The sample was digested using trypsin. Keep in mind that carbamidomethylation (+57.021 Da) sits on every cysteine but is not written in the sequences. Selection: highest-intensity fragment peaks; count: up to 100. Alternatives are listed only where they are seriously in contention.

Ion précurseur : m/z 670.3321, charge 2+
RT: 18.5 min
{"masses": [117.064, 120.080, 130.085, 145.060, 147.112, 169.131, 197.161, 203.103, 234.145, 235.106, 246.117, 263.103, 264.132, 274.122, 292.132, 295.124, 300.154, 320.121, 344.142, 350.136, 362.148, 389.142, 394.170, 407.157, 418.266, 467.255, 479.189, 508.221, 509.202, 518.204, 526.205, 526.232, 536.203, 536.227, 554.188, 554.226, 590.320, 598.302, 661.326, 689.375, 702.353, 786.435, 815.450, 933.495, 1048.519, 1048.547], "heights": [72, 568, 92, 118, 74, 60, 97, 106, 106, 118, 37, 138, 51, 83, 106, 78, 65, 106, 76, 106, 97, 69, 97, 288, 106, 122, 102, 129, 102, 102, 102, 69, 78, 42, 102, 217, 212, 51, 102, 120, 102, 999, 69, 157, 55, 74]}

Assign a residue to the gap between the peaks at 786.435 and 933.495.
Spacing 147.060 -> phenylalanine (F), residue mass 147.068.

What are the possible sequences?
GSFDFPVGDAISK (99%)

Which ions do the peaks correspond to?
- 147.112: y1
- 234.145: y2
- 418.266: y4
- 590.320: y6
- 689.375: y7
- 786.435: y8
- 933.495: y9
- 467.255: y9²⁺
- 1048.519: y10
- 598.302: y11²⁺
- 145.060: b2
- 292.132: b3
- 407.157: b4
- 554.226: b5
- 130.085: y1-NH3
- 274.122: b3-H2O
- 389.142: b4-H2O
- 536.203: b5-H2O
- 117.064: a2
- 264.132: a3
- 526.232: a5
- 661.326: p-H2O²⁺
- 235.106: SF internal
- 263.103: FD internal
- 300.154: DAI internal
- 350.136: SFD internal
- 120.080: imm F